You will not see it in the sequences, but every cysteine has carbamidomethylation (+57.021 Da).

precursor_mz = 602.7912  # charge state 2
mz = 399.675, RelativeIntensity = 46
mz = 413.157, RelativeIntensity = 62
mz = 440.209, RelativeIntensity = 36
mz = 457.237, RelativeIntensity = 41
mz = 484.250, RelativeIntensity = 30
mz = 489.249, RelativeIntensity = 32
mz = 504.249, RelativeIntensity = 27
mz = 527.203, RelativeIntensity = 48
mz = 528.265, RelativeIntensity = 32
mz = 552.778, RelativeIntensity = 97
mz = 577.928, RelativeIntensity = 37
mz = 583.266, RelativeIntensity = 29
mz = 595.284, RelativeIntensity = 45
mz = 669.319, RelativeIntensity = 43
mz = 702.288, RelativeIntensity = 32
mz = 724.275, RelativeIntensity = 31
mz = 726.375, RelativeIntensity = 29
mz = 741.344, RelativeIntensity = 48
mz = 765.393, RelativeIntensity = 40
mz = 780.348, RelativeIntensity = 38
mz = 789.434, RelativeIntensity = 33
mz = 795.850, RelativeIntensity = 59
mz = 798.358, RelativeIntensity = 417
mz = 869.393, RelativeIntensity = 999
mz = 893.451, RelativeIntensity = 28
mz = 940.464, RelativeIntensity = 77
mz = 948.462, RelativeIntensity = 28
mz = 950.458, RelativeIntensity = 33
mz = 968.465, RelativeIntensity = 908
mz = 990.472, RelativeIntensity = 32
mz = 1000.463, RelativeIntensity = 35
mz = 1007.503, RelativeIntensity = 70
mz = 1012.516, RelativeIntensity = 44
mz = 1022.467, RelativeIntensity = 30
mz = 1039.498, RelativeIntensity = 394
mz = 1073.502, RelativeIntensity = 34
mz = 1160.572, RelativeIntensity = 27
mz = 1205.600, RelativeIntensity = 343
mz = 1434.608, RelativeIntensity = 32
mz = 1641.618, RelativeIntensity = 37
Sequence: KDVNPDEAVAF (99%)
From protein: Endoplasmic reticulum chaperone BiP (PDIGIT_LOCUS5104, A0A9W4U9G3); Taxon: Periconia digitata; Measured neutral mass: 1203.568 Da; Cleavage: one end was not made by the enzyme
Fragment assignments:
457.237 → b4
669.319 → b6
798.358 → b7
869.393 → b8
968.465 → b9
1039.498 → b10
440.209 → b4-NH3
780.348 → b7-H2O
950.458 → b9-H2O
1022.467 → b10-NH3
940.464 → a9
583.266 → PDEAVA internal

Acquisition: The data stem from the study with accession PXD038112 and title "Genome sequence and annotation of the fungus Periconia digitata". The analysed material came from Periconia digitata. The sample: strain: Y3 (CNCM I-4278); material: mycelium. Cleavage enzyme: trypsin. Instrument | timsTOF Pro.